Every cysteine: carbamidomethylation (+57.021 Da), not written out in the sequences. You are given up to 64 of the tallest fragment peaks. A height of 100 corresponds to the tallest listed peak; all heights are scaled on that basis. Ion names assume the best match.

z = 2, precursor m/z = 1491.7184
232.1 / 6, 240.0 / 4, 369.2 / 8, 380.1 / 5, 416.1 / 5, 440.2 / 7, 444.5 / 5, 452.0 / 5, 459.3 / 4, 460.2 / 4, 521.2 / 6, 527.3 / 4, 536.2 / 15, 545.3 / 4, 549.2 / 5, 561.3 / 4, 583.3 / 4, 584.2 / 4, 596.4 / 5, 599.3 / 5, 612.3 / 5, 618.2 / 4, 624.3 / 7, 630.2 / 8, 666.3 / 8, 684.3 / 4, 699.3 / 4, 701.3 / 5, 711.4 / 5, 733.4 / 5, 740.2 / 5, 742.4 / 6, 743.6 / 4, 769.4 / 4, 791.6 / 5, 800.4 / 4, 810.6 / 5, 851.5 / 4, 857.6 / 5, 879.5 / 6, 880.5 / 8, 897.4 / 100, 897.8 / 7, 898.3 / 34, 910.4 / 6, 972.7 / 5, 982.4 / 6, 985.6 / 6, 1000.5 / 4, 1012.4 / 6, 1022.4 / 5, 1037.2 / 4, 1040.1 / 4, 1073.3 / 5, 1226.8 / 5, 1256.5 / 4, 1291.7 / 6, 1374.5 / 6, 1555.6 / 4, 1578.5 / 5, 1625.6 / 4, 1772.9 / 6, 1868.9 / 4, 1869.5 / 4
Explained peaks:
- y10, 897.4
- b4-NH3, 369.2
- y7, 630.2
- y10-NH3, 880.5
- y10-H2O, 879.5
- y11, 1012.4
- b10-NH3, 982.4
- y2, 232.1
- y7-H2O, 612.3
- y18, 1868.9
- y5, 459.3
- y13, 1256.5
- y9, 800.4
Putative peptide: QAVSESGLNLDELLEQEDDPGLGNGGLGR (strong, 90%)
Chemical formula: C123H200N36O50 | Precursor mass error: +0.3 ppm | Share of listed intensity explained: 37% | Bond coverage: 8 of 28 | From protein: Alpha-1,4 glucan phosphorylase (Tery_3694, Q10YB9) | Taxon: Trichodesmium erythraeum | Precursor neutral mass: 2981.422 Da

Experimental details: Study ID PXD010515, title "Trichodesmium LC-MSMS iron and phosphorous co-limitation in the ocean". The origin of the sample is Trichodesmium erythraeum IMS101. Sample conditions: strain: IMS101. Proteins were digested with trypsin. The mass spectrometer was Orbitrap Fusion. MS2 resolution: low (0.5 m/z tolerance).